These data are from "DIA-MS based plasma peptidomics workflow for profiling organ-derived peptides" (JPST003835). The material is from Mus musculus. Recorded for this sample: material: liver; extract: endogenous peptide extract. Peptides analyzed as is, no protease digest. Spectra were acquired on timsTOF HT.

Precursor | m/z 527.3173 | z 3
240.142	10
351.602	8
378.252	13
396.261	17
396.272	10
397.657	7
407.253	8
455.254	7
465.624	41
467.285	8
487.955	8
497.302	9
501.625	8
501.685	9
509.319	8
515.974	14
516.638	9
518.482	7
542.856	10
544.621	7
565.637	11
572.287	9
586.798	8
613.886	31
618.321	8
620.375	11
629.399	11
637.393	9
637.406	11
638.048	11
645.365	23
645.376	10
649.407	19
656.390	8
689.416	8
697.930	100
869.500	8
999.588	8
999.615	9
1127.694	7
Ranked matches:
  GQPAKVLQLFKTLH (prob. 0.90)
Modified residues: none | Calculated mass: 1578.9246 Da | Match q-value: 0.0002 | Protein: Complex III assembly factor LYRM7 (Lyrm7, Q9DA03) | Residues: 2-15 | Species: Mus musculus | Residues whose order the peaks leave open: G1-Q2, K5-V6, L7-L9, F10-T12, L13-H14
Fragment annotation:
m/z 396.26: internal PAKV
m/z 465.62: y12+++
m/z 613.89: y10++
m/z 637.41: internal PAKVLQ
m/z 645.38: y5
m/z 649.41: y11++
m/z 656.39: b12++
m/z 689.42: y12-NH3++
m/z 697.93: y12++
m/z 869.50: y7-NH3
m/z 999.59: y8